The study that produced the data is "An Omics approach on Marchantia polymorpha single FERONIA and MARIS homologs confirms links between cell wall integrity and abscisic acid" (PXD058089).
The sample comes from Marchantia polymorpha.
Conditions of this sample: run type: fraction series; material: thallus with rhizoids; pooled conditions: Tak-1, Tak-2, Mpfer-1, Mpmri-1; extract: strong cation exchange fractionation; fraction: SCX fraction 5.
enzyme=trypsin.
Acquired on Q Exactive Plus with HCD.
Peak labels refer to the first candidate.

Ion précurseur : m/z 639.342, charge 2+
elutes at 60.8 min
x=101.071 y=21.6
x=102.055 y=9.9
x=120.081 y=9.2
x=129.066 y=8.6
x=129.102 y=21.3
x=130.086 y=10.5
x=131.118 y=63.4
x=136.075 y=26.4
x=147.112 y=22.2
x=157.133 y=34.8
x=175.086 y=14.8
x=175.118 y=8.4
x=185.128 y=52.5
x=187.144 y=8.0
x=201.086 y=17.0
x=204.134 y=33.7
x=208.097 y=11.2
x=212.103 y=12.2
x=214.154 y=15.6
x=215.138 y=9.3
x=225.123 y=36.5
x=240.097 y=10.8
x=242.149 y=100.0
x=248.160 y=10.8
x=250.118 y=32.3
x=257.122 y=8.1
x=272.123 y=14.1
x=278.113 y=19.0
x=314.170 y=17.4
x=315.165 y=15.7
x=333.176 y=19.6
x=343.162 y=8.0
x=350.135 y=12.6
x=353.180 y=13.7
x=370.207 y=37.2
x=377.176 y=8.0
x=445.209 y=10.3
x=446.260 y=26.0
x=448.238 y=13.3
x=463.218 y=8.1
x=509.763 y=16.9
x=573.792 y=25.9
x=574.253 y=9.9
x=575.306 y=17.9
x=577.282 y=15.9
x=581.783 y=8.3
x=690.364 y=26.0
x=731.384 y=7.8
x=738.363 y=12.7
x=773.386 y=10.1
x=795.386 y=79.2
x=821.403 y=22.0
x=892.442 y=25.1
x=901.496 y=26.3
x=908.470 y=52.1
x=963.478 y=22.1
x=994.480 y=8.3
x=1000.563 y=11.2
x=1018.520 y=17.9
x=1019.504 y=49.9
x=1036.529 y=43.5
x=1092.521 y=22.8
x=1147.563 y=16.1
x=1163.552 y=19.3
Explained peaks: 147.112 = y1 +K, 204.134 = y2 +G, 333.176 = y3 +E, 446.260 = y4 +L, 575.306 = y5 +E, 738.363 = y6 +Y, 795.386 = y7 +G, 908.470 = y8 +L, 1036.529 = y9 +Q, 242.149 = b2 +LQ, 370.207 = b3 +Q, 129.102 = y1-H2O, 130.086 = y1-NH3, 315.165 = y3-H2O, 1018.520 = y9-H2O, 1019.504 = y9-NH3, 509.763 = y9-H2O^2, 1147.563 = y10-NH3, 573.792 = y10-H2O^2, 225.123 = b2-NH3, 353.180 = b3-NH3, 214.154 = a2, 257.122 = int QQ, 350.135 = int GYE, 463.218 = int LGYE, 101.071 = imm. Q, 102.055 = imm. E, 136.075 = imm. Y
Sequence: LQQLGYELEGK (prob. 0.99)
Modifications: none
Molecular formula: C57H92N14O19
Calculated mass: 1276.6663 Da
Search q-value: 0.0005
From protein: 2-isopropylmalate synthase (AXG93_1200s1730, A0A176WL07)
Position in protein: 449-459
Organism: Marchantia polymorpha